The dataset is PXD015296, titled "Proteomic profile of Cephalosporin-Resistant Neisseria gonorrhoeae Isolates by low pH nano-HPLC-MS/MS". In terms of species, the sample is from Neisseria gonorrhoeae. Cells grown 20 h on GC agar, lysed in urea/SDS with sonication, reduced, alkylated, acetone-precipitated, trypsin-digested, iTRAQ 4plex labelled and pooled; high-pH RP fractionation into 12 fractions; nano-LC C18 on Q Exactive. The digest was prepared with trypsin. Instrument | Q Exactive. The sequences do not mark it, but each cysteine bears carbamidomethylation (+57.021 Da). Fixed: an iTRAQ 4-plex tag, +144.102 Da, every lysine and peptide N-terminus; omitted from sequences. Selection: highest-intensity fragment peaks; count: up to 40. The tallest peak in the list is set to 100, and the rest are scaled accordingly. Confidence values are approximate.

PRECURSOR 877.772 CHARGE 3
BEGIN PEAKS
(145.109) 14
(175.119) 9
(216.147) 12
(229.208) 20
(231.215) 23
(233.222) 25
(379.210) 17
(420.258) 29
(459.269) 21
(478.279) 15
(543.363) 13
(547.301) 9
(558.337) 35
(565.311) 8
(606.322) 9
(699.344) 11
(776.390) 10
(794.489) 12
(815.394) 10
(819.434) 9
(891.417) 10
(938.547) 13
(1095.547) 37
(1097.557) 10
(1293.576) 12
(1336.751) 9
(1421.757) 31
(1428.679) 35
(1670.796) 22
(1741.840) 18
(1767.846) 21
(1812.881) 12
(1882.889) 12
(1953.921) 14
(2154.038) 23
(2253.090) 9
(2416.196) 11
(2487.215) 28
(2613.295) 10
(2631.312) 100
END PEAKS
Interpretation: AYVSLADGQELDLEAAAAAADKE plus a sodium ion in place of a proton (+21.982 Da), site not determined
Confidence: 90%
From protein: Large ribosomal subunit protein uL23 (rplW, B4RQY0)
Observed mass: 2630.294 Da
Assignments:
BEGIN PEAKS
(145.109) 14 = cleaved tag
(175.119) 9 = ?
(216.147) 12 = b1+
(229.208) 20 = ?
(231.215) 23 = ?
(233.222) 25 = ?
(379.210) 17 = b2+
(420.258) 29 = y2+
(459.269) 21 = internal ADK
(478.279) 15 = b3+
(543.363) 13 = ?
(547.301) 9 = b4-H2O+
(558.337) 35 = ?
(565.311) 8 = b4+
(606.322) 9 = y4+
(699.344) 11 = ?
(776.390) 10 = ?
(794.489) 12 = ?
(815.394) 10 = ?
(819.434) 9 = y7+
(891.417) 10 = ?
(938.547) 13 = ?
(1095.547) 37 = ?
(1097.557) 10 = ?
(1293.576) 12 = ?
(1336.751) 9 = ?
(1421.757) 31 = ?
(1428.679) 35 = b12+
(1670.796) 22 = b14+
(1741.840) 18 = b15+
(1767.846) 21 = y16+
(1812.881) 12 = b16+
(1882.889) 12 = y17+
(1953.921) 14 = y18+
(2154.038) 23 = y20+
(2253.090) 9 = y21+
(2416.196) 11 = ?
(2487.215) 28 = ?
(2613.295) 10 = ?
(2631.312) 100 = p+
END PEAKS